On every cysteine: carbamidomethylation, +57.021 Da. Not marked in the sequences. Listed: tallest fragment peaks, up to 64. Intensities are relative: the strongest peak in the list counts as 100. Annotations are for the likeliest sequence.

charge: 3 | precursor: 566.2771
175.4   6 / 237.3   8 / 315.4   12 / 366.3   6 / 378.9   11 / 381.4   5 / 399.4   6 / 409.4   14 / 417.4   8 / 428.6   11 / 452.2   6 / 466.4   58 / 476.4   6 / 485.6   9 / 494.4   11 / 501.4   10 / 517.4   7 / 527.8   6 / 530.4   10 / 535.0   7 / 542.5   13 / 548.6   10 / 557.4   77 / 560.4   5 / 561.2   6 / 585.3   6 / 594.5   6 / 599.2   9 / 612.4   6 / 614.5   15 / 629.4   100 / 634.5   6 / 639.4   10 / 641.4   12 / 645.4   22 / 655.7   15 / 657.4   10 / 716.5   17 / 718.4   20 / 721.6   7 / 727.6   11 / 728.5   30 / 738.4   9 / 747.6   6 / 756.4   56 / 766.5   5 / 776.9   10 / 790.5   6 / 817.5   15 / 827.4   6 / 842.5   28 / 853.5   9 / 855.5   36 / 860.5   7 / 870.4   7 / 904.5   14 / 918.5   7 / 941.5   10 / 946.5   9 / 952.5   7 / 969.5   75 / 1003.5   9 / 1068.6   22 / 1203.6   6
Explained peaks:
| m/z | ion |
|---|---|
| 409.4 | y3 |
| 466.4 | y4 |
| 629.4 | y5 |
| 315.4 | y5(2+) |
| 728.5 | y6 |
| 842.5 | y7 |
| 941.5 | y8 |
| 1203.6 | y10 |
| 237.3 | b2 |
| 366.3 | b3 |
| 494.4 | b4 |
| 641.4 | b5 |
| 756.4 | b6 |
| 378.9 | b6(2+) |
| 855.5 | b7 |
| 428.6 | b7(2+) |
| 969.5 | b8 |
| 485.6 | b8(2+) |
| 1068.6 | b9 |
| 535.0 | b9(2+) |
| 612.4 | y5-NH3 |
| 657.4 | y11-H2O(2+) |
| 790.5 | y13-H2O(2+) |
| 738.4 | b6-H2O |
| 952.5 | b8-NH3 |
| 560.4 | parent-H2O(3+) |
Rank 1: VHEQFDVNVYGPHR [0.99]
Chemical formula: C76H109N23O22; Precursor mass error: -1.3 ppm; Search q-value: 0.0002

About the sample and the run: Sample details: run type: fraction series; organism: Candidatus Nanohaloarchaeum antarcticus with Halorubrum lacusprofundi (enrichment co-culture); material: cells (whole cell protein extract); extract: SDS-PAGE gel slice, in-gel trypsin digest; fraction: gel slice 52-95 kDa. The sample was digested using trypsin. Instrument of acquisition: Orbitrap Fusion Lumos. Fragment masses are of low resolution, good to about 0.5 m/z.